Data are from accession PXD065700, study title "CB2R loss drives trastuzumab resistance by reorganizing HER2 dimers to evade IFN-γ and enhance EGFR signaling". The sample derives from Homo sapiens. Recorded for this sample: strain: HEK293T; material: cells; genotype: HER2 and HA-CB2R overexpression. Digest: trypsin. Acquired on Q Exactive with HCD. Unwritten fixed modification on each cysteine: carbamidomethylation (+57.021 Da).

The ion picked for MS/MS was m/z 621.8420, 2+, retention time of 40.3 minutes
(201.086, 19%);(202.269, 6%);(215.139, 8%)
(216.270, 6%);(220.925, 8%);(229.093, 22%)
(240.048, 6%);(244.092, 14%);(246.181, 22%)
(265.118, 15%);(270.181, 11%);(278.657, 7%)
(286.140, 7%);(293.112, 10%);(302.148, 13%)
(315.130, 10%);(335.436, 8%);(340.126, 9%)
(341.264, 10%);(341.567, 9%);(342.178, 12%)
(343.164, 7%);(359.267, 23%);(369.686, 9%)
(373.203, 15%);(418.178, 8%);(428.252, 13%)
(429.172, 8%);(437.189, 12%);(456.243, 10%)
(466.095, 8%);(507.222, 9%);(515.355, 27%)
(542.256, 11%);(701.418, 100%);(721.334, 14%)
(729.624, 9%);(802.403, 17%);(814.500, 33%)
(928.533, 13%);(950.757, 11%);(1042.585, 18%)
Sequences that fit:
- AENNLGEGVIVK	99%
Mods: none
Chemical formula: C53H91N15O19
Error: +6.3 ppm
Intensity explained: 56%
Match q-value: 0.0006
Observed mass: 1241.669 Da
Cleavage: one end was not made by the enzyme
Residues the ladder does not order: A1-E2, G6-E7, G8-V9, V11-K12
Assigned peaks:
mz,ion
201.086,b2
229.093,internal-NN
244.092,internal-EN
246.181,y2
270.181,internal-GVI
286.140,internal-EGV
315.130,b3
342.178,internal-NNL
359.267,y3
429.172,b4
515.355,y5
542.256,b5
701.418,y7
814.500,y8
1042.585,y10